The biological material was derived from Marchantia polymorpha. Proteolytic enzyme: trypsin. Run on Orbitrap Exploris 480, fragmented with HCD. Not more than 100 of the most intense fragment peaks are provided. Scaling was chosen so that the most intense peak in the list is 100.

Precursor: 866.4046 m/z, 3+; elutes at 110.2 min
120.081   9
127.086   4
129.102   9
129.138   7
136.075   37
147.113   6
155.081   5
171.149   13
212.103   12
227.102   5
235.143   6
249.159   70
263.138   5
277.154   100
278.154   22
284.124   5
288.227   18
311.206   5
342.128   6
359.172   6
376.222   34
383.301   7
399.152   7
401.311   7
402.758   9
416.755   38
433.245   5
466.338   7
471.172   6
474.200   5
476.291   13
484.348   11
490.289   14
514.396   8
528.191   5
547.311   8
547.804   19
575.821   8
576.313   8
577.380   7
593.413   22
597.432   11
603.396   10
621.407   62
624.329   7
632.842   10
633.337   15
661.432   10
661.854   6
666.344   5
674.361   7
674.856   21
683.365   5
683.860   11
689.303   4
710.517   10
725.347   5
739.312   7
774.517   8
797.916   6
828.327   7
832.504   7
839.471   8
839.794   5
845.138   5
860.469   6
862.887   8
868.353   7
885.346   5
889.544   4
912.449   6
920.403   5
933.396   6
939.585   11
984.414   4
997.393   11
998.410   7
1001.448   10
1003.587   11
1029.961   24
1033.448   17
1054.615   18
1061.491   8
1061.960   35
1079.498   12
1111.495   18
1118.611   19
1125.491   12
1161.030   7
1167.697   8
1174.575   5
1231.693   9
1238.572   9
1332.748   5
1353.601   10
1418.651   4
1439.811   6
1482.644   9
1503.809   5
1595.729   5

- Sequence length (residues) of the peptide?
  22 residues in total.

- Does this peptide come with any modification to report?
  Affirmative: oxidation on M18.

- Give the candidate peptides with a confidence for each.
  LYVVGPEDELEDIKEEAM[+15.9949]QDMK (very strong, 98%)

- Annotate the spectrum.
    147.113 y1
  278.154 y2
  739.312 y6
  868.353 y7
  997.393 y8
  1125.491 y9
  1238.572 y10
  1353.601 y11
  1482.644 y12
  1595.729 y13
  862.887 y14++
  920.403 y15++
  1033.448 y17++
  1061.960 y18++
  1111.495 y19++
  1161.030 y20++
  277.154 b2
  376.222 b3
  129.102 y1-H2O
  933.396 y8-CH4SO
  1061.491 y9-CH4SO
  1174.575 y10-CH4SO
  1418.651 y12-CH4SO
  1001.448 y17-CH4SO++
  1029.961 y18-CH4SO++
  1079.498 y19-CH4SO++
  249.159 a2
  284.124 internal GPE
  342.128 internal PED
  399.152 internal GPED
  471.172 internal PEDE
  136.075 imm Y

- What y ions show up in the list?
  y1, y2, y6, y7, y8, y9, y10, y11, y12, y13, y14, y15, y17, y18, y19 and y20.